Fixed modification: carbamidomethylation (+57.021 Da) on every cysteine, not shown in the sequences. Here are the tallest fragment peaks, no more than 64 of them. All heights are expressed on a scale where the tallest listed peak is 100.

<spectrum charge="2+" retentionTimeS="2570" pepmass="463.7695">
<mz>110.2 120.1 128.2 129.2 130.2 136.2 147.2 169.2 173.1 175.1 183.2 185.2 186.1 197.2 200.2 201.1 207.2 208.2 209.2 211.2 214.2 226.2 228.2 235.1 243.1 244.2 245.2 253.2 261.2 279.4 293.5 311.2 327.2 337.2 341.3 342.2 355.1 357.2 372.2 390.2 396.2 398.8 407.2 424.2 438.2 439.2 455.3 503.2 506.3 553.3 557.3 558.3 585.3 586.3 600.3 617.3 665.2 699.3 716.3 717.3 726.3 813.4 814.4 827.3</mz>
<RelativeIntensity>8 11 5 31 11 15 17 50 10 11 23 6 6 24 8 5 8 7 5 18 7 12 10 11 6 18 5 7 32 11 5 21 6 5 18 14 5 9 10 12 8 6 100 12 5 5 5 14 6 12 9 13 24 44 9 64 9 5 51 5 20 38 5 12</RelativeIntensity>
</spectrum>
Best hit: LPVNLENK
Confidence: 0.99
Modifications: none
Molecular formula: C41H71N11O13
Precursor error: +1.3 ppm
Explained intensity: 43%
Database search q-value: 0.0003
Protein: Uncharacterized protein (SPN3US_0018, G5DEB1)
Protein positions: 627-634
Measured neutral mass: 925.524 Da
Order taken from the database: none
Assignments:
ion	m/z
y1	147.2
a2	183.2
b2	211.2
y2	261.2
y3-H2O	372.2
y3	390.2
a4	396.2
y7^2 or b4-NH3	407.2
b4	424.2
y4	503.2
y5-NH3	600.3
y5	617.3
y6-NH3	699.3
y6	716.3
y6 M+1	717.3
y7	813.4
y7 M+1	814.4

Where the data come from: Source organism: Salmonella phage SPN3US. Sample details: material: cells; medium: M9CA medium with glucose. Proteins were subjected to digestion with trypsin. Acquired on Orbitrap Fusion Lumos. The fragment scans are low resolution (about ±0.5 m/z).